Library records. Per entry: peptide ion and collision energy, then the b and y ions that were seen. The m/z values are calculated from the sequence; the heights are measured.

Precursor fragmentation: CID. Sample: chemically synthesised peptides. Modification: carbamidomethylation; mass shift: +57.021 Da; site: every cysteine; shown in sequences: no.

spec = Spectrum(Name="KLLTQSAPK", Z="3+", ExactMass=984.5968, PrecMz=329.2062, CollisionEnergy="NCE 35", mz=np.array([122.586, 147.113, 158.105, 178.139, 201.621, 228.663, 242.186, 244.166, 265.650, 292.692, 315.203, 336.208, 355.270, 371.727, 372.716, 402.235, 420.253, 429.258, 456.318, 530.293, 584.377, 631.341, 671.409, 742.446, 744.425]), ab=np.array([1, 3, 1, 2, 7, 6, 8, 19, 9, 26, 28, 12, 24, 8, 8, 100, 12, 2, 15, 3, 6, 1, 1, 1, 1]), annotation=["y2²⁺", "y1", "y3²⁺", "b3²⁺", "y4²⁺", "b4²⁺", "b2", "y2", "y5²⁺", "b5²⁺", "y3", "b6²⁺", "b3", "b7²⁺", "y7²⁺", "y4", "b8²⁺", "y8²⁺", "b4", "y5", "b5", "y6", "b6", "b7", "y7"])

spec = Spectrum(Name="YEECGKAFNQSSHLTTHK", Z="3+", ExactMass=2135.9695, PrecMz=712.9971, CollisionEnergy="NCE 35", mz=np.array([284.172, 293.113, 300.179, 368.709, 384.155, 385.219, 412.225, 422.156, 455.741, 486.267, 493.208, 519.770, 550.229, 576.791, 582.186, 599.351, 614.259, 639.208, 650.326, 657.775, 685.844, 701.291, 736.410, 749.892, 767.303, 769.820, 778.402, 823.442, 826.362, 838.340, 858.418, 876.886, 910.474, 922.939, 927.410, 985.408, 987.460, 995.939, 1038.533, 1099.451, 1152.576, 1227.510, 1299.644, 1314.542, 1370.681, 1401.574, 1651.717, 1853.812]), ab=np.array([2, 14, 1, 3, 1, 2, 2, 10, 4, 7, 1, 5, 7, 8, 10, 17, 6, 4, 18, 5, 40, 100, 7, 7, 8, 26, 26, 13, 28, 9, 50, 10, 12, 68, 13, 6, 43, 74, 3, 2, 2, 2, 2, 3, 2, 4, 1, 1]), annotation=["y2", "b2", "y5²⁺", "y6²⁺", "b6²⁺", "y3", "y7²⁺", "b3", "y8²⁺", "y4", "b8²⁺", "y9²⁺", "b9²⁺", "y10²⁺", "b4", "y5", "b10²⁺", "b5", "y11²⁺", "b11²⁺", "y12²⁺", "b12²⁺", "y6", "y13²⁺", "b6", "b13²⁺", "y14²⁺", "y7", "b14²⁺", "b7", "y15²⁺", "b15²⁺", "y8", "y16²⁺", "b16²⁺", "b8", "y17²⁺", "b17²⁺", "y9", "b9", "y10", "b10", "y11", "b11", "y12", "b12", "b14", "b16"])

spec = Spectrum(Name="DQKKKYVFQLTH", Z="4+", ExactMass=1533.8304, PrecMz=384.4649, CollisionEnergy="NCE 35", mz=np.array([129.066, 156.077, 185.608, 186.598, 210.131, 244.093, 249.637, 250.645, 257.124, 264.485, 314.692, 323.171, 345.859, 370.208, 372.188, 388.557, 389.217, 396.224, 426.912, 445.758, 454.237, 460.594, 473.942, 498.267, 500.283, 518.285, 519.293, 582.332, 583.322, 628.378, 639.864, 645.336, 646.380, 744.404, 791.441, 890.509, 907.467]), ab=np.array([3, 31, 6, 1, 1, 11, 2, 1, 22, 1, 8, 3, 1, 100, 15, 2, 8, 2, 8, 26, 7, 7, 1, 20, 5, 1, 36, 1, 36, 1, 1, 1, 1, 1, 1, 1, 1]), annotation=["y2²⁺", "y1", "y3²⁺", "b3²⁺", "b5³⁺", "b2", "y4²⁺", "b4²⁺", "y2", "b6³⁺", "b5²⁺", "y5²⁺", "y8³⁺", "y3", "b3", "y9³⁺", "b9³⁺", "b6²⁺", "b10³⁺", "b7²⁺", "y7²⁺", "b11³⁺", "y11³⁺", "y4", "b4", "y8²⁺", "b8²⁺", "y9²⁺", "b9²⁺", "b5", "b10²⁺", "y5", "y10²⁺", "y6", "b6", "b7", "y7"])

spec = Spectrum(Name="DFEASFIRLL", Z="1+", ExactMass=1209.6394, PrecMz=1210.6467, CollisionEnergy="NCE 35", mz=np.array([392.145, 401.287, 463.182, 514.371, 550.214, 661.440, 697.283, 748.472, 810.367, 819.509, 948.551, 966.468, 1079.552, 1095.620]), ab=np.array([3, 7, 6, 8, 5, 10, 7, 9, 8, 100, 9, 38, 18, 77]), annotation=["b3", "y3", "b4", "y4", "b5", "y5", "b6", "y6", "b7", "y7", "y8", "b8", "b9", "y9"])

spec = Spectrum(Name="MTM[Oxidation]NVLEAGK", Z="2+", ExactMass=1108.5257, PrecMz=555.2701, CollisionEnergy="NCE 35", mz=np.array([204.134, 233.095, 259.153, 275.171, 365.708, 380.131, 404.214, 489.750, 494.174, 517.298, 593.242, 616.366, 706.326, 730.409, 835.369, 877.445, 906.406, 963.427, 978.492]), ab=np.array([15, 17, 2, 37, 1, 10, 56, 80, 13, 100, 33, 14, 30, 62, 19, 94, 16, 16, 35]), annotation=["y2", "b2", "y5²⁺", "y3", "y7²⁺", "b3", "y4", "y9²⁺", "b4", "y5", "b5", "y6", "b6", "y7", "b7", "y8", "b8", "b9", "y9"])

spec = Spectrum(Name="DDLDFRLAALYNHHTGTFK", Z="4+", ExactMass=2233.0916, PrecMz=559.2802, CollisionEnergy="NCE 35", mz=np.array([198.118, 230.790, 231.061, 276.477, 277.153, 294.181, 314.491, 344.145, 381.674, 395.229, 406.540, 414.212, 430.219, 438.217, 452.250, 459.172, 471.233, 473.735, 491.593, 509.254, 515.588, 543.627, 552.765, 553.298, 565.796, 592.650, 606.241, 609.307, 613.964, 644.825, 647.327, 668.687, 680.344, 696.669, 704.349, 707.029, 736.886, 762.342, 772.878, 827.416, 875.426, 891.932, 920.442, 941.459, 945.984, 946.463, 970.966, 1002.526, 1017.500, 1104.522, 1130.584]), ab=np.array([1, 5, 5, 1, 1, 1, 1, 3, 2, 1, 3, 3, 4, 2, 2, 5, 4, 7, 4, 7, 4, 11, 18, 18, 1, 41, 1, 10, 2, 33, 2, 100, 11, 3, 1, 8, 3, 4, 2, 1, 2, 1, 1, 1, 1, 2, 1, 1, 1, 1, 1]), annotation=["y3²⁺", "y6³⁺", "b2", "y7³⁺", "y5²⁺", "y2", "y8³⁺", "b3", "b6²⁺", "y3", "y10³⁺", "y7²⁺", "y11³⁺", "b7²⁺", "y4", "b4", "y8²⁺", "b8²⁺", "y13³⁺", "b9²⁺", "b13³⁺", "y14³⁺", "y9²⁺", "y5", "b10²⁺", "y15³⁺", "b5", "y10²⁺", "b16³⁺", "y11²⁺", "b11²⁺", "y17³⁺", "y12²⁺", "b18³⁺", "b12²⁺", "y18³⁺", "y13²⁺", "b6", "b13²⁺", "y7", "b7", "b15²⁺", "b16²⁺", "y8", "y16²⁺", "b8", "b17²⁺", "y17²⁺", "b9", "y9", "b10"])